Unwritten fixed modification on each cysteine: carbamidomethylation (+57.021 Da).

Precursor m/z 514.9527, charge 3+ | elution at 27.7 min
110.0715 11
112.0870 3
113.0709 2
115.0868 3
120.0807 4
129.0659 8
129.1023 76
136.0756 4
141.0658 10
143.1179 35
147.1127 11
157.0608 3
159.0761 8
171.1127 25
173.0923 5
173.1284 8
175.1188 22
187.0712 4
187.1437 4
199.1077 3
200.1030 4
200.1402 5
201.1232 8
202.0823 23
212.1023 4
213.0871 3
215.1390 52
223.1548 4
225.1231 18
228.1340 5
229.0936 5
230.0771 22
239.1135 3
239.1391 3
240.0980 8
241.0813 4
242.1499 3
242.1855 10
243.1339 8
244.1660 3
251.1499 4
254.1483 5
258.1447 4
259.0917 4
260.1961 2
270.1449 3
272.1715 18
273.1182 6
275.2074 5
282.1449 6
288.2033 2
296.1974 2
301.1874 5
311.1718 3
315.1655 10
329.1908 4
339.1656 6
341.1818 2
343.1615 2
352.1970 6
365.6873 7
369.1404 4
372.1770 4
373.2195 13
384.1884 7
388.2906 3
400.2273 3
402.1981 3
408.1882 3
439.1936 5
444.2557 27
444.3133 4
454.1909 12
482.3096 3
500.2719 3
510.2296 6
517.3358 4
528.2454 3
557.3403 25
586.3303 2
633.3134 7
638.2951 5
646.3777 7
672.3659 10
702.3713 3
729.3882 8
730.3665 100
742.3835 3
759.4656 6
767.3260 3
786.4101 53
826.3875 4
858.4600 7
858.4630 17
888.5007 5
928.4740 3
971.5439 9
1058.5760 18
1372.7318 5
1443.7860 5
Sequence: VASNLSLKPGQCLR, 99%
Modifications: only the fixed ones
Chemical formula: C65H115N21O20S
Matched intensity: 28%
Backbone bonds with an ion: 10 of 13
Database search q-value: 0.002
Peptide ends: one end was not made by the enzyme
Fragment annotation: [(175.1188, "y1"), (288.2033, "y2"), (633.3134, "y5"), (730.3665, "y6"), (365.6873, "y6^2"), (858.4600, "y7"), (971.5439, "y8"), (1058.5760, "y9"), (586.3303, "y10^2"), (1372.7318, "y12"), (171.1127, "b2"), (258.1447, "b3"), (143.1179, "a2"), (273.1182, "int. ASN"), (315.1655, "int. SNL"), (402.1981, "int. SNLS"), (112.0870, "imm. R-NH3")]

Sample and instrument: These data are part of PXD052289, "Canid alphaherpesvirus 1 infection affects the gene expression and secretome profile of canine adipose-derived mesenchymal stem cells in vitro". Sample from Canis lupus familiaris. Recorded for this sample: material: secretome (conditioned medium) of adipose-derived mesenchymal stem cells; medium: DMEM low glucose. Digest: trypsin. Analysis was carried out on Q Exactive Plus.